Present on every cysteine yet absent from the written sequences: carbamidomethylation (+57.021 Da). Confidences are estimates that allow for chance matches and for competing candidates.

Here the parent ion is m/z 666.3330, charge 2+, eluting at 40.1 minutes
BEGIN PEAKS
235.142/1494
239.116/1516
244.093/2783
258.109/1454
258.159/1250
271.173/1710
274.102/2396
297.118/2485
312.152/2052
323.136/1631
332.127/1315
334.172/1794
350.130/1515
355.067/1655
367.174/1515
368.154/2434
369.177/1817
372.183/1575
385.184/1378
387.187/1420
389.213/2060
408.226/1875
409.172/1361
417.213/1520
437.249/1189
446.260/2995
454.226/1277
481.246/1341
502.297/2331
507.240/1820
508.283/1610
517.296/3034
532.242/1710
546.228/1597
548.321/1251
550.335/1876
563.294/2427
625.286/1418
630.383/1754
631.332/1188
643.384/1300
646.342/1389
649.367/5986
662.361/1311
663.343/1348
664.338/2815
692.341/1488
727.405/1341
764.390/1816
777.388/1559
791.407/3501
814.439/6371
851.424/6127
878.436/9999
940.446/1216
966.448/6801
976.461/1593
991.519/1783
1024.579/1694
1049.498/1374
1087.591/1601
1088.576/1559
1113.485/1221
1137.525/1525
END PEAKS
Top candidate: ENPLSVELM(ox)QR
Match confidence: almost certain
Calculated mass: 1330.6551 Da
Error: -2.7 ppm
Intensity explained: 26%
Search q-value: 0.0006
Ions assigned: 563.294 is y4+ | 692.341 is y5+ | 791.407 is y6+ | 878.436 is y7+ | 991.519 is y8+ | 1088.576 is y9+ | 244.093 is b2+ | 454.226 is b4+ | 727.405 is y6-CH4SO+ | 814.439 is y7-CH4SO+ | 1024.579 is y9-CH4SO+ | 323.136 is b3-H2O+

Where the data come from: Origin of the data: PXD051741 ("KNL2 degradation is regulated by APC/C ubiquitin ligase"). The sample was prepared from Arabidopsis thaliana. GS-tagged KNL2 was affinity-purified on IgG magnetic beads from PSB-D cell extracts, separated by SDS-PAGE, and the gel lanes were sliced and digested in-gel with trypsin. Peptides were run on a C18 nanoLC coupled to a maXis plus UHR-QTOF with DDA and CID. Enzymatic digestion was performed using trypsin. Spectrometer: maXis.